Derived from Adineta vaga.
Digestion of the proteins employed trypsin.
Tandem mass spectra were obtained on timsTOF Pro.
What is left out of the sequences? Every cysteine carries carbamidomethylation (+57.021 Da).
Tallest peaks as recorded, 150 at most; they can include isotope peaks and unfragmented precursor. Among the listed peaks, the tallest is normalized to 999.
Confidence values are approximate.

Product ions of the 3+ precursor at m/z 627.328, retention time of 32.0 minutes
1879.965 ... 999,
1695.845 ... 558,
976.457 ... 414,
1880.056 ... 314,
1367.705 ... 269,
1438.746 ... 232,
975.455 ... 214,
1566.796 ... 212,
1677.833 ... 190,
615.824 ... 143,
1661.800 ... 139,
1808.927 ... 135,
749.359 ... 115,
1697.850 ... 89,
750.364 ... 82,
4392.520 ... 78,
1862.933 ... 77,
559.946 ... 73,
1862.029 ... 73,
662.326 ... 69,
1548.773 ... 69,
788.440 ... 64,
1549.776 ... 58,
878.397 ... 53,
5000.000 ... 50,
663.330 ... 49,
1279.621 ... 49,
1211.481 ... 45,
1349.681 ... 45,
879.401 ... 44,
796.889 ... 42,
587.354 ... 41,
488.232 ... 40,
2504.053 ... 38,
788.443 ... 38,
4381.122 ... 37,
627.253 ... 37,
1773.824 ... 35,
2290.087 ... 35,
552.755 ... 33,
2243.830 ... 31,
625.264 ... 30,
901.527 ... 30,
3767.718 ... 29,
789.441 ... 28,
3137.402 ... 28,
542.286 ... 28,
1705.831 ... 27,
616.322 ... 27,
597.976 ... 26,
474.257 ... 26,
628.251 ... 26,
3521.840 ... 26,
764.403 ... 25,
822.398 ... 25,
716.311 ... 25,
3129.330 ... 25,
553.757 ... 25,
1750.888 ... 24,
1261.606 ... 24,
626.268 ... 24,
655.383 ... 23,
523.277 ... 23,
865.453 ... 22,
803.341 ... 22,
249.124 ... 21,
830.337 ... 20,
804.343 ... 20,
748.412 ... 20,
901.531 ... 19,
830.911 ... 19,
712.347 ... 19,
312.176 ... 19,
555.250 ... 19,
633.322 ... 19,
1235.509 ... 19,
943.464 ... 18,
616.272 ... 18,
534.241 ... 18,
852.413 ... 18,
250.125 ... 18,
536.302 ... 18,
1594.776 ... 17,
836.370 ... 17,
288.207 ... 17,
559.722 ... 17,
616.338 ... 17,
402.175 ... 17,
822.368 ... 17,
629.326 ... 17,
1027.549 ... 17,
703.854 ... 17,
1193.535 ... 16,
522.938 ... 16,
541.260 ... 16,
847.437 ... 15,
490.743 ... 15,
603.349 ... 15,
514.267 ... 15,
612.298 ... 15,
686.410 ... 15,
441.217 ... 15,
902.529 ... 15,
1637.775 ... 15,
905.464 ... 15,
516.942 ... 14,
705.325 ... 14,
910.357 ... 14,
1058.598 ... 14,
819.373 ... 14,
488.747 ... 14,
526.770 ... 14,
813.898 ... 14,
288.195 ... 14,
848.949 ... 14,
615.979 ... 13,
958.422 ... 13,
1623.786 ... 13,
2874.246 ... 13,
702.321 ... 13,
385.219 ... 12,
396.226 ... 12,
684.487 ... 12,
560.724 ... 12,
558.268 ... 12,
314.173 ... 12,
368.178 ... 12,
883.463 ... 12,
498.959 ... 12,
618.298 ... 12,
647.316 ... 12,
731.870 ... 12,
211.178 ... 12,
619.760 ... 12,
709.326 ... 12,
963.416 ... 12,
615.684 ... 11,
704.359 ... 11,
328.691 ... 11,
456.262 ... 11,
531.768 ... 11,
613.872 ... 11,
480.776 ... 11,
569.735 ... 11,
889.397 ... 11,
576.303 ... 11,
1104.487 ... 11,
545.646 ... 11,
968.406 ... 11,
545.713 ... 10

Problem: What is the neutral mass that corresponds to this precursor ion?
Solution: The neutral mass is 1878.962 Da, from (m/z − 1.00728) × 3.

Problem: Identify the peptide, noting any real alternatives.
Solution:
  ALEQAHGDRESVIGELR (0.99)

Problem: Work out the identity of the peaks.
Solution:
- y2 +LR, 288.207
- y5 +IGE, 587.354
- y6 +V, 686.410
- y9 +RES, 1058.598
- y11 2+ +GD, 615.824
- y12 +H, 1367.705
- y13 +A, 1438.746
- y14 +Q, 1566.796
- y14 3+, 522.938
- y15 +E, 1695.845
- y16 +L, 1808.927
- b3 +ALE, 314.173
- b8, 822.368
- b12 2+, 647.316
- b13 2+ +I, 703.854
- b15 2+ +GE, 796.889
- b16 +L, 1705.831
- y4-H2O, 456.262
- y12-H2O, 1349.681
- y14-H2O, 1548.773
- y15-H2O, 1677.833
- prec, 1879.965
- y14 3+ 13C, 523.277
- y11 2+ 13C, 616.322
- b13 2+ 13C, 704.359
- y14-H2O 13C, 1549.776